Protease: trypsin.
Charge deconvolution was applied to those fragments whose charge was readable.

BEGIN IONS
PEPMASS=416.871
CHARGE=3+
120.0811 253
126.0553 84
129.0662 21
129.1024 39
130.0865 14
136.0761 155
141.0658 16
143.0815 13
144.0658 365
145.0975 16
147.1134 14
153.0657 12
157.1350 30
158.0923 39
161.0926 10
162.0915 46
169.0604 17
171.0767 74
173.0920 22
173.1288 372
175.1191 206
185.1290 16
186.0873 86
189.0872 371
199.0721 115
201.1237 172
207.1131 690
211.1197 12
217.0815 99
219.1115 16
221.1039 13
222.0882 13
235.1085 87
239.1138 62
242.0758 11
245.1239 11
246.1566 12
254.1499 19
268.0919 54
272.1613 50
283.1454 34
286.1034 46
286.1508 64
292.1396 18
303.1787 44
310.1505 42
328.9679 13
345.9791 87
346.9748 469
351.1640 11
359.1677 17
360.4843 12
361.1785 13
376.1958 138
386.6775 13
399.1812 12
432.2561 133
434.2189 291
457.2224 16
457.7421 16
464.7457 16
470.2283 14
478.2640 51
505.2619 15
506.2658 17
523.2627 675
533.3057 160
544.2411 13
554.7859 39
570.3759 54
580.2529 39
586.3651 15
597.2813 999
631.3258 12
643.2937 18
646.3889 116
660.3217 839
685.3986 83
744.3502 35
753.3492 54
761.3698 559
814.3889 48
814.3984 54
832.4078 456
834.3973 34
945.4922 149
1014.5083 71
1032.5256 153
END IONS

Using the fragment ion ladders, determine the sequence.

The neutral mass calculated from the precursor m/z 416.871 and charge 3+ is 1247.591 Da.

y fragments, read from the C-terminus, starting with one water and one proton (19.018):
y1 175.1191: +156.1013 = R
y3 376.1958: +201.0767 = a gap that fits N + S (order open)
y4 523.2627: +147.0669 = F
y5 660.3217: +137.0590 = H
y6 761.3698: +101.0481 = T
y7 832.4078: +71.0380 = A
y8 945.4922: +113.0844 = L/I
y9 1032.5256: +87.0334 = S
Remainder from the last y ion to MH+: 216.07 = a gap that fits D + T, or E + S (order open)

From these steps alone: <216.07>SLATHF<201.0767>R. Read L as L or I.

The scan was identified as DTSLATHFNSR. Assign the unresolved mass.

The gap of 216.07 is DT, calculated 216.075.
The gap of 201.0767 is NS, calculated 201.075.
Calculated mass 1247.589 Da; observed 1247.591 Da.

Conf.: 99%
Fragment assignments: y1 175.12, y3 376.20, y4 523.26, y5 660.32, y6 761.37, y7 832.41, y8 945.49, y9 1032.53, b2 217.08, y1-NH3 158.09, y2-NH3 245.12, y3-NH3 359.17, y5-NH3 643.29, y6-NH3 744.35, y7-H2O 814.40, y9-H2O 1014.51, b2-H2O 199.07, b3-H2O 286.10, b5-H2O 470.23, a2 189.09, int AT-CO 145.10, int LA-CO 157.14, int AT 173.09, int SL-CO 173.13, int LA 185.13, int SL 201.12, int TH-CO 211.12, int TH-H2O 221.10, int TH 239.11, int SLA-H2O 254.15, int SLA 272.16, int ATH-H2O 292.14, int ATH 310.15, int HFN 399.18, int ATHF 457.22, imm F 120.08